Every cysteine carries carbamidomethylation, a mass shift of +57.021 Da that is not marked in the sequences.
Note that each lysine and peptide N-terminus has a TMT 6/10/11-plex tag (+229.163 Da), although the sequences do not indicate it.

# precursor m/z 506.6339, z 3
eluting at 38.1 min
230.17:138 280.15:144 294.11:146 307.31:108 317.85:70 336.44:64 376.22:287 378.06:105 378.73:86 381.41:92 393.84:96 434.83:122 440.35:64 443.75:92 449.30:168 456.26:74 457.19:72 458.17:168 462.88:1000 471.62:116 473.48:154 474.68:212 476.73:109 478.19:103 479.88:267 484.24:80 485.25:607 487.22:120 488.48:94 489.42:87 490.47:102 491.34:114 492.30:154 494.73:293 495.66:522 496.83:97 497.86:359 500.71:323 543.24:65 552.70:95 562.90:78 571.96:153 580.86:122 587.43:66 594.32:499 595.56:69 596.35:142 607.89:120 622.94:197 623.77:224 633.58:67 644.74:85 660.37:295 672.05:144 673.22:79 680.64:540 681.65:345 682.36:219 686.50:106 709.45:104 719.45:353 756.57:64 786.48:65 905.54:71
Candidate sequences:
1. NIRPVDMSK - 99%
Monoisotopic mass: 1516.8801 Da
Mass error: -0.2 ppm
Matched intensity: 25%
Cleavages seen: 4 of 8
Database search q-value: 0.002
Taxon: Homo sapiens
Precursor neutral mass: 1516.880 Da
Assigned peaks:
230.17:138[?] 280.15:144[?] 294.11:146[?] 307.31:108[b3^2+] 317.85:70[?] 336.44:64[?] 376.22:287[y1] 378.06:105[?] 378.73:86[?] 381.41:92[?] 393.84:96[?] 434.83:122[?] 440.35:64[b2-17] 443.75:92[?] 449.30:168[?] 456.26:74[?] 457.19:72[?] 458.17:168[?] 462.88:1000[b6^2+] 471.62:116[?] 473.48:154[?] 474.68:212[?] 476.73:109[?] 478.19:103[?] 479.88:267[?] 484.24:80[?] 485.25:607[?] 487.22:120[?] 488.48:94[?] 489.42:87[?] 490.47:102[?] 491.34:114[?] 492.30:154[?] 494.73:293[?] 495.66:522[?] 496.83:97[?] 497.86:359[?] 500.71:323[precursor-18^3+] 543.24:65[?] 552.70:95[?] 562.90:78[b8-18^2+] 571.96:153[b8^2+] 580.86:122[?] 587.43:66[?] 594.32:499[y3] 595.56:69[?] 596.35:142[b3-17] 607.89:120[?] 622.94:197[?] 623.77:224[?] 633.58:67[?] 644.74:85[?] 660.37:295[?] 672.05:144[?] 673.22:79[?] 680.64:540[?] 681.65:345[?] 682.36:219[?] 686.50:106[?] 709.45:104[y4] 719.45:353[?] 756.57:64[?] 786.48:65[?] 905.54:71[y6]

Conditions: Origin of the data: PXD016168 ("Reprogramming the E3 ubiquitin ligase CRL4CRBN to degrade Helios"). In terms of species, the sample is from Homo sapiens. Sample conditions: run type: fraction series; strain: Jurkat; material: cells; health: T-cell acute lymphoblastic leukemia cell line; time: 4 hours; tmt channels: vehicle (DMSO) x3, ALV1 1 µM, ALV2 1 µM; fraction: 4. Protease: trypsin. Instrument: Orbitrap Fusion Lumos (fragmentation by CID). MS2 resolution: low (0.5 m/z tolerance).